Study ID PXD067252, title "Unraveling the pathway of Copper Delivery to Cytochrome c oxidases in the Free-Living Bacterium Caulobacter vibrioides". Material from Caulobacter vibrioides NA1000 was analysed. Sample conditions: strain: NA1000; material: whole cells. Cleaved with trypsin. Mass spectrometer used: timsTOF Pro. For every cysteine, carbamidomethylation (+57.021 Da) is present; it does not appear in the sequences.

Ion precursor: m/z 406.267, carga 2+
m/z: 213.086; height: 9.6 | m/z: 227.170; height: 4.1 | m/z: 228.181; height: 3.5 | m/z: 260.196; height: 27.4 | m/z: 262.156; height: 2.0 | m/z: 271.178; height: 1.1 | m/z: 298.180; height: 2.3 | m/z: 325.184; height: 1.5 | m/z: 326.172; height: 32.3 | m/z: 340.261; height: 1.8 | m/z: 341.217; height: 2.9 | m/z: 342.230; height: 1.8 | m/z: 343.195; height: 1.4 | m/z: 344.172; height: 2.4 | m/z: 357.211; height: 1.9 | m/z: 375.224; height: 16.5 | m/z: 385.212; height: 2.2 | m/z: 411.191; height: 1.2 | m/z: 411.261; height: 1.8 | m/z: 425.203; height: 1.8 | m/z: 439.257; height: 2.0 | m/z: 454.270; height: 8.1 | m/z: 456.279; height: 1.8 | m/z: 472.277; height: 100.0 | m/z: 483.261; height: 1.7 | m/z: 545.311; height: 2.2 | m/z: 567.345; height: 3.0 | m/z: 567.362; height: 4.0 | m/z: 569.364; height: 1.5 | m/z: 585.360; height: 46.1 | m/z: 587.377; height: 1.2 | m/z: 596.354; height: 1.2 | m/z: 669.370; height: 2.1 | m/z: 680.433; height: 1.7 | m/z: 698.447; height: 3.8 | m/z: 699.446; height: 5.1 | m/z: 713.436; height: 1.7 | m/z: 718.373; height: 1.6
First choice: ILIPDLK (99%)
PTMs: none
Molecular formula: C39H70N8O10
Monoisotopic mass: 810.5215 Da
Matched intensity: 83%
Cleavages seen: 5 of 6
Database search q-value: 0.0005
Precursor neutral mass: 810.519 Da
Residues the ladder does not order: L6-K7
Identified fragments:
m/z 260.20: y2
m/z 375.22: y3
m/z 472.28: y4
m/z 585.36: y5
m/z 698.45: y6
m/z 340.26: b3
m/z 357.21: y3-H2O
m/z 454.27: y4-H2O
m/z 567.35: y5-H2O
m/z 680.43: y6-H2O
m/z 341.22: y6-NH3(2+)
m/z 213.09: internal-PD
m/z 326.17: internal-IPD
m/z 439.26: internal-LIPD